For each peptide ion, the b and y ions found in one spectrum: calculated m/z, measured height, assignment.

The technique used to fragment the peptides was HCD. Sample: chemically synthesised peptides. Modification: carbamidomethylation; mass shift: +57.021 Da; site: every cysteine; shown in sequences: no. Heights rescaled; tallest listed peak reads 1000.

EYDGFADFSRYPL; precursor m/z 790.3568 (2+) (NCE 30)
229.155	780 (y2)
293.113	80 (b2)
392.218	110 (y3)
408.140	40 (b3)
465.162	50 (b4)
548.319	120 (y4)
612.230	30 (b5)
635.351	280 (y5)
782.420	490 (y6)
897.446	620 (y7)
968.484	1000 (y8)
1115.552	170 (y9)
1172.573	310 (y10)
1188.496	110 (b10)
1287.600	340 (y11)
1351.559	130 (b11)

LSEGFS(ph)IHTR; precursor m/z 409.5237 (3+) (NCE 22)
175.119	120 (y1)
201.123	610 (b2)
207.116	80 (y3²⁺)
263.658	50 (y4²⁺)
276.167	210 (y2)
347.158	30 (y5²⁺)
413.226	370 (y3)
420.692	40 (y6²⁺)
449.203	490 (y7²⁺)
513.724	330 (y8²⁺)
526.310	120 (y4)
557.240	1000 (y9²⁺)
693.308	130 (y5)
897.398	160 (y7)

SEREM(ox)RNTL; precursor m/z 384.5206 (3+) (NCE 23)
132.102	220 (y1)
187.095	20 (b3²⁺)
217.082	70 (b2)
233.150	50 (y2)
373.183	30 (b3)
403.185	50 (b6²⁺)
460.206	430 (b7²⁺)
468.240	490 (y7²⁺)
502.226	180 (b4)
503.294	40 (y4)
510.730	1000 (b8²⁺)
532.761	470 (y8²⁺)

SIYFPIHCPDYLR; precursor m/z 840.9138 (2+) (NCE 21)
175.119	130 (y1)
201.123	190 (b2)
364.187	660 (b3)
451.266	260 (y3)
480.721	50 (y7²⁺)
511.255	250 (b4)
585.790	1000 (y9²⁺)
608.308	40 (b5)
659.324	660 (y10²⁺)
663.346	190 (y5)
721.392	90 (b6)
740.856	500 (y11²⁺)
823.377	810 (y6)
858.451	120 (b7)
960.436	280 (y7)
1018.482	100 (b8)
1073.520	60 (y8)
1170.572	980 (y9)
1230.561	120 (b10)
1317.641	100 (y10)
1480.704	40 (y11)
1506.709	40 (b12)

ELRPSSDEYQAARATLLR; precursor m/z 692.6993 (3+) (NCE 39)
175.119	1000 (y1)
243.134	70 (b2)
288.203	50 (y2)
393.193	20 (b7²⁺)
399.235	360 (b3)
400.759	20 (y7²⁺)
401.287	70 (y3)
436.277	30 (y8²⁺)
457.714	20 (b8²⁺)
496.288	20 (b4)
500.307	20 (y9²⁺)
502.335	120 (y4)
539.246	30 (b9²⁺)
573.372	300 (y5)
581.838	300 (y10²⁺)
583.320	10 (b5)
646.359	490 (y11²⁺)
670.352	20 (b6)
703.873	60 (y12²⁺)
747.389	150 (y13²⁺)
752.363	80 (b13²⁺)
785.379	620 (b7)
790.905	230 (y14²⁺)
838.405	110 (b15²⁺)
839.431	940 (y15²⁺)
894.947	120 (b16²⁺)
914.421	600 (b8)
951.489	80 (b17²⁺)
1077.485	180 (b9)
1205.543	50 (b10)
1503.719	20 (b13)

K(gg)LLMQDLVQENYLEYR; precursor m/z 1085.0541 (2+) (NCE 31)
175.119	130 (y1)
338.182	390 (y2)
356.229	330 (b2)
467.225	260 (y3)
469.313	810 (b3)
580.309	170 (y4)
600.354	340 (b4)
728.412	190 (b5)
743.372	160 (y5)
843.439	160 (b6)
857.415	310 (y6)
956.523	220 (b7)
986.458	400 (y7)
1055.592	220 (b8)
1114.516	1000 (y8)
1183.650	70 (b9)
1213.585	550 (y9)
1312.693	40 (b10)
1326.669	370 (y10)
1426.736	20 (b11)
1441.696	530 (y11)
1569.754	510 (y12)
1700.795	510 (y13)
1813.879	370 (y14)
1926.963	50 (y15)

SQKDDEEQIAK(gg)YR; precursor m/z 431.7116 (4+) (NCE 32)
175.119	220 (y1)
216.098	180 (b2)
287.627	20 (b5²⁺)
290.664	20 (y3²⁺)
298.171	50 (y6³⁺)
326.182	100 (y4²⁺)
338.182	690 (y2)
344.193	10 (b3)
352.148	30 (b6²⁺)
382.724	30 (y5²⁺)
416.670	120 (b7²⁺)
459.220	60 (b4)
480.699	50 (b8²⁺)
574.247	130 (b5)
580.320	760 (y3)
651.357	1000 (y4)
703.289	170 (b6)
764.441	140 (y5)
832.332	120 (b7)
892.500	20 (y6)
960.391	60 (b8)

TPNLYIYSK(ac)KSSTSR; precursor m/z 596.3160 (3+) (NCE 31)
175.119	40 (y1)
199.108	290 (b2)
333.182	90 (y6²⁺)
363.199	40 (y3)
418.235	140 (y7²⁺)
426.235	140 (b4)
450.231	170 (y4)
461.751	240 (y8²⁺)
537.263	790 (y5)
543.283	640 (y9²⁺)
589.298	50 (b5)
599.825	570 (y10²⁺)
665.358	480 (y6)
681.357	1000 (y11²⁺)
702.382	80 (b6)
737.899	410 (y12²⁺)
794.920	580 (y13²⁺)
835.463	170 (y7)
843.446	110 (y14²⁺)
922.495	330 (y8)
1085.559	410 (y9)
1198.643	150 (y10)
1361.706	40 (y11)

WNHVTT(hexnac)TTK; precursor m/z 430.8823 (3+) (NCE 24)
147.113	490 (y1)
248.160	460 (y2)
269.132	40 (b4²⁺)
301.130	760 (b2)
319.656	170 (b5²⁺)
349.208	420 (y3)
438.188	1000 (b3)
495.759	30 (y7²⁺)
537.257	450 (b4)
552.780	120 (y8²⁺)
638.305	120 (b5)
653.335	160 (y4)
754.383	100 (y5)
942.432	30 (b6)

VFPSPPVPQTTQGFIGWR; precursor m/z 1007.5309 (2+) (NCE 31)
175.119	34 (y1)
247.144	67 (b2)
344.197	22 (b3)
418.220	34 (y3)
531.304	11 (y4)
625.334	11 (b6)
645.833	79 (y11²⁺)
724.403	22 (b7)
735.394	22 (y6)
792.420	1000 (y14²⁺)
863.452	22 (y7)
884.462	45 (y16²⁺)
957.997	22 (y17²⁺)
964.500	22 (y8)
1065.548	34 (y9)
1290.659	405 (y11)
1389.727	22 (y12)
1486.780	79 (y13)
1583.833	67 (y14)
1670.865	22 (y15)

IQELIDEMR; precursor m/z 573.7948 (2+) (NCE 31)
175.119	50 (y1)
242.150	340 (b2)
306.159	120 (y2)
332.160	10 (y5²⁺)
371.193	180 (b3)
435.202	150 (y3)
484.277	30 (b4)
517.253	20 (y8²⁺)
550.229	260 (y4)
663.313	270 (y5)
776.397	320 (y6)
905.440	1000 (y7)
1033.498	160 (y8)

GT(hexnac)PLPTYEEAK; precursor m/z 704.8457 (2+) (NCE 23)
362.156	90 (b2)
419.203	40 (y7²⁺)
524.271	1000 (y9²⁺)
837.399	430 (y7)
950.483	20 (y8)
1047.536	400 (y9)

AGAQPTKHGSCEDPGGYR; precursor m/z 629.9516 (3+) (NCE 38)
129.066	130 (b2)
175.119	50 (y1)
200.103	210 (b3)
275.143	50 (y5²⁺)
328.162	30 (b4)
395.204	10 (y3)
452.225	50 (y4)
549.278	1000 (y5)
617.749	120 (y11²⁺)
664.305	40 (y6)
681.796	30 (y12²⁺)
732.320	20 (y13²⁺)
780.847	100 (y14²⁺)
793.348	30 (y7)
953.378	20 (y8)
1040.410	40 (y9)
1097.432	150 (y10)
1234.491	70 (y11)

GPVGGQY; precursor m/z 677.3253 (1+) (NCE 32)
155.081	1000 (b2)
182.081	90 (y1)
254.150	500 (b3)
310.140	300 (y2)
311.171	370 (b4)
367.161	70 (y3)
368.193	200 (b5)
424.183	140 (y4)
496.251	320 (b6)
620.304	190 (y6)